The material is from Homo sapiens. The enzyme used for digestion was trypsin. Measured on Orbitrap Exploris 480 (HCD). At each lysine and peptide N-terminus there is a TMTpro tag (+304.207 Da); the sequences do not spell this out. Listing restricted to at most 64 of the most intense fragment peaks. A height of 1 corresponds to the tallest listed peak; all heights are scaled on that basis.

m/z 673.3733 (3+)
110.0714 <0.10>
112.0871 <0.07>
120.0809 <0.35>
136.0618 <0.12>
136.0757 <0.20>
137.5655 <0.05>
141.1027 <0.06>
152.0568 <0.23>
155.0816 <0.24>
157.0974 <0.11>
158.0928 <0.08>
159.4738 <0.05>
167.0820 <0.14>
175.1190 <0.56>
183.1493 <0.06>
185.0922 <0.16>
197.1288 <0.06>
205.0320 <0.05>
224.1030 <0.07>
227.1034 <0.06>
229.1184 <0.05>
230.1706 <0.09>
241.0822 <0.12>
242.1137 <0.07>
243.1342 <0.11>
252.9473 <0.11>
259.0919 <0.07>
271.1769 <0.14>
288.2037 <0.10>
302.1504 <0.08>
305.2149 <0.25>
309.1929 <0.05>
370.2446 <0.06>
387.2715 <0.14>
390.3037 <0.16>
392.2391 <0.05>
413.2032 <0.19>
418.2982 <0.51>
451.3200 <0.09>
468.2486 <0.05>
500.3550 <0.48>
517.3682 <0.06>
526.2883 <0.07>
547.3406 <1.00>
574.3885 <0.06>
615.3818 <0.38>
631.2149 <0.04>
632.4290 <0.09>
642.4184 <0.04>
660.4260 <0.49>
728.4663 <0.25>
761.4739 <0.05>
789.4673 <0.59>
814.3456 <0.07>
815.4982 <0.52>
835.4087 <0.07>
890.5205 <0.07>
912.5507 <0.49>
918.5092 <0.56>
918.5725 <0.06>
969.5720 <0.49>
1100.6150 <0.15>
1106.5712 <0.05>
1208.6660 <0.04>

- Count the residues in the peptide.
  The peptide has 15 residues.

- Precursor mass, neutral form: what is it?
  2017.098 Da, i.e. (m/z − 1.00728) × 3.

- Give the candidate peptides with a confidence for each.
  IELEEMGPSLDLVLR - firm

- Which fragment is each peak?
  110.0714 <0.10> [none]
112.0871 <0.07> [R-NH3 immonium]
120.0809 <0.35> [none]
136.0618 <0.12> [none]
136.0757 <0.20> [none]
137.5655 <0.05> [none]
141.1027 <0.06> [none]
152.0568 <0.23> [none]
155.0816 <0.24> [GP internal]
157.0974 <0.11> [PS-CO internal]
158.0928 <0.08> [y1-NH3]
159.4738 <0.05> [none]
167.0820 <0.14> [PS-H2O internal]
175.1190 <0.56> [y1]
183.1493 <0.06> [none]
185.0922 <0.16> [PS internal]
197.1288 <0.06> [none]
205.0320 <0.05> [none]
224.1030 <0.07> [GPS-H2O internal]
227.1034 <0.06> [none]
229.1184 <0.05> [LD internal]
230.1706 <0.09> [none]
241.0822 <0.12> [EE-H2O internal]
242.1137 <0.07> [GPS internal]
243.1342 <0.11> [EL internal]
252.9473 <0.11> [none]
259.0919 <0.07> [EE internal]
271.1769 <0.14> [y2-NH3]
288.2037 <0.10> [y2]
302.1504 <0.08> [none]
305.2149 <0.25> [whole tag]
309.1929 <0.05> [none]
370.2446 <0.06> [y3-NH3]
387.2715 <0.14> [y3]
390.3037 <0.16> [a1]
392.2391 <0.05> [none]
413.2032 <0.19> [PSLD internal]
418.2982 <0.51> [b1]
451.3200 <0.09> [none]
468.2486 <0.05> [none]
500.3550 <0.48> [y4]
517.3682 <0.06> [none]
526.2883 <0.07> [PSLDL internal]
547.3406 <1.00> [b2]
574.3885 <0.06> [none]
615.3818 <0.38> [y5]
631.2149 <0.04> [none]
632.4290 <0.09> [a3]
642.4184 <0.04> [b3-H2O]
660.4260 <0.49> [b3]
728.4663 <0.25> [y6]
761.4739 <0.05> [a4]
789.4673 <0.59> [b4]
814.3456 <0.07> [none]
815.4982 <0.52> [y7]
835.4087 <0.07> [none]
890.5205 <0.07> [a5]
912.5507 <0.49> [y8]
918.5092 <0.56> [b5]
918.5725 <0.06> [none]
969.5720 <0.49> [y9]
1100.6150 <0.15> [y10]
1106.5712 <0.05> [b7]
1208.6660 <0.04> [none]

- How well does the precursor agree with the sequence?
  Compared with the calculated m/z (673.3769), the error amounts to -5.4 ppm.

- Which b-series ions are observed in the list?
  b1, b2, b3, b4, b5 and b7.